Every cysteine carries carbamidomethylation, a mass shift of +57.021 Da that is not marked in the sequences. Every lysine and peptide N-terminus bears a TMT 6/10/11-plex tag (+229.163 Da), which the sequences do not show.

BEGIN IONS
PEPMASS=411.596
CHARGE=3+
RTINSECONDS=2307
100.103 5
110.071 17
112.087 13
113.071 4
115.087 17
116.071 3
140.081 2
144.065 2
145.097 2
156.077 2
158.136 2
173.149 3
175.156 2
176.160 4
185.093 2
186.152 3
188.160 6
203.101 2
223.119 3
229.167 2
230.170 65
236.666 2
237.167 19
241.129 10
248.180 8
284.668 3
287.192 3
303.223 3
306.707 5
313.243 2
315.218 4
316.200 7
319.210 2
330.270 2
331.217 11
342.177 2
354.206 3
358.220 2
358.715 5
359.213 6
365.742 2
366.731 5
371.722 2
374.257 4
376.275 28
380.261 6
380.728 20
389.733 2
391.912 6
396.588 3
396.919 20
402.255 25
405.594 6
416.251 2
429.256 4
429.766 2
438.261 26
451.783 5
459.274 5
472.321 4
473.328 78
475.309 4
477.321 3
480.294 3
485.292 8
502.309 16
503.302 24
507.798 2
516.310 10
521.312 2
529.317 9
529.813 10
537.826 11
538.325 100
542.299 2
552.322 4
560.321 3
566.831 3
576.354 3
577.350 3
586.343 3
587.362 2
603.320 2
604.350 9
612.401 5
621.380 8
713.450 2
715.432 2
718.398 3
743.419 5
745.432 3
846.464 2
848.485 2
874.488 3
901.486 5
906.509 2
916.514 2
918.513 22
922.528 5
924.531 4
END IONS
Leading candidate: TATTRPK, 0.99
Modifications: only the fixed ones
Molecular formula: C48[13C]8H99N13[15N]2O15
Monoisotopic mass: 1231.7654 Da
Cleavages seen: 6 of 6
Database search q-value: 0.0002
Peaks accounted for:
ion	m/z
y2	473.328
intact tag	230.170
y1	376.275
b2	402.255
b3	503.302
b5^2+	380.728
y2^2+	237.167
immonium R-NH3	112.087
b1	331.217
b4	604.350
b3-H2O	485.292
precursor-H2O^3+	405.594
y3-NH3^2+	306.707
y6^2+	451.783
y3-NH3	612.401
b5-NH3	743.419
b6^2+	429.256
a2	374.257
a3	475.309
y3^2+	315.218
a4	576.354
a1	303.223
b4-H2O	586.343
y4^2+	365.742
b5-H2O^2+	371.722
y4-NH3	713.450

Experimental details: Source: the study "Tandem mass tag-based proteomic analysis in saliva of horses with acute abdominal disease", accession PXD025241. The sample was taken from Equus caballus. Conditions of this sample: material: saliva; mixed conditions: acute abdominal disease and healthy horses with pooled internal standard. Digestion: trypsin. The data come from Q Exactive Plus.